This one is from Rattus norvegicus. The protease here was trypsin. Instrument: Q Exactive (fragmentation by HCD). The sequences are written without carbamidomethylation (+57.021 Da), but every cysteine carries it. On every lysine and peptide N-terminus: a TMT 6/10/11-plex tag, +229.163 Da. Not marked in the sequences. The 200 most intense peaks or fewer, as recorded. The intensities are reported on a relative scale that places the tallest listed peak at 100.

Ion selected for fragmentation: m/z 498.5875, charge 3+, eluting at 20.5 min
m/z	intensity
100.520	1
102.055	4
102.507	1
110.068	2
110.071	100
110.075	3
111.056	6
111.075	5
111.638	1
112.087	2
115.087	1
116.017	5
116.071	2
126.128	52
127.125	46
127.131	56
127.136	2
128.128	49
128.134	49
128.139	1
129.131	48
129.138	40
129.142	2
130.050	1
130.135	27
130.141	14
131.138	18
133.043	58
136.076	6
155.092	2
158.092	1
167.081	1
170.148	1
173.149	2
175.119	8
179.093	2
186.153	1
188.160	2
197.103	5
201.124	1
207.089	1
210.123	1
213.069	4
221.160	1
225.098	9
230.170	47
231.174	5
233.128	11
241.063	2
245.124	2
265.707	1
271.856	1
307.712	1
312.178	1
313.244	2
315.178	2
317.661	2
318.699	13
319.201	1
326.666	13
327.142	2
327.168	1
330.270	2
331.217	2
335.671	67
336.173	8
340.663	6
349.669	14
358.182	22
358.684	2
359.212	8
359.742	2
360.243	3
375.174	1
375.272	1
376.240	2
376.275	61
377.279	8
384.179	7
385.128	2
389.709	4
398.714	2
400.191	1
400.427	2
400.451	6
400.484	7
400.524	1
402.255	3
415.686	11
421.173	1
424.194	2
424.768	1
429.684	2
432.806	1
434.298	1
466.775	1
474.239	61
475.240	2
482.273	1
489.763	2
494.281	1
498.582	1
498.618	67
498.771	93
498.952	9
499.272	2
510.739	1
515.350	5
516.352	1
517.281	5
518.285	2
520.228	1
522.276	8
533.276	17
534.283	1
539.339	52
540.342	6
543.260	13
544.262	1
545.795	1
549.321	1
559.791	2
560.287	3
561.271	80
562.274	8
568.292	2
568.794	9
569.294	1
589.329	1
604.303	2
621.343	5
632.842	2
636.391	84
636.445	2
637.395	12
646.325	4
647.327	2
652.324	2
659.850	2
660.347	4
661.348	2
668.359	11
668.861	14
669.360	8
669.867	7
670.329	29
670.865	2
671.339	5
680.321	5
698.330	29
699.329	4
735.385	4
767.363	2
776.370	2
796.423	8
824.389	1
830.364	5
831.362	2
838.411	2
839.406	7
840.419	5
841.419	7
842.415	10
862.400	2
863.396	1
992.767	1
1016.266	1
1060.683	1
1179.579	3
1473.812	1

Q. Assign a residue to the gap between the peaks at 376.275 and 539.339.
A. The step is 163.064; tyrosine (Y) has residue mass 163.063 and matches it.

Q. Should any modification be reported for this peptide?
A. The answer is no.

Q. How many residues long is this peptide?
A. 8 residues.

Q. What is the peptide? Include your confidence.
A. EDSHCPYK
P(correct): 0.99
Could also be: nothing close

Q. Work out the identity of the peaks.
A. 102.055 -> imm(E), 110.071 -> imm(H), 111.075 -> imm(H) iso1, 126.128 -> reporter ion, 127.125 -> reporter ion, 127.131 -> reporter ion, 127.136 -> reporter ion, 128.128 -> reporter ion, 128.134 -> reporter ion, 128.139 -> reporter ion, 129.131 -> reporter ion, 129.138 -> reporter ion, 129.142 -> reporter ion, 130.135 -> reporter ion, 130.141 -> reporter ion, 131.138 -> reporter ion, 133.043 -> imm(C(cam)), 136.076 -> imm(Y), 197.103 -> int. SH-CO, 207.089 -> int. SH-H2O, 225.098 -> int. SH, 230.170 -> intact tag, 231.174 -> intact tag iso1, 318.699 -> y3++, 319.201 -> y3++ iso1, 331.217 -> a1+, 340.663 -> b4-H2O++, 349.669 -> b4++, 359.212 -> b1+, 376.275 -> y1+, 377.279 -> y1+ iso1, 385.128 -> int. SHC, 398.714 -> y4++, 429.684 -> b5++, 474.239 -> b2+, 475.240 -> b2+ iso1, 533.276 -> a3+, 534.283 -> a3+ iso1, 539.339 -> y2+, 540.342 -> y2+ iso1, 543.260 -> b3-H2O+, 544.262 -> b3-H2O+ iso1, 561.271 -> b3+, 562.274 -> b3+ iso1, 636.391 -> y3+, 637.395 -> y3+ iso1, 680.321 -> b4-H2O+, 698.330 -> b4+, 699.329 -> b4+ iso1, 796.423 -> y4+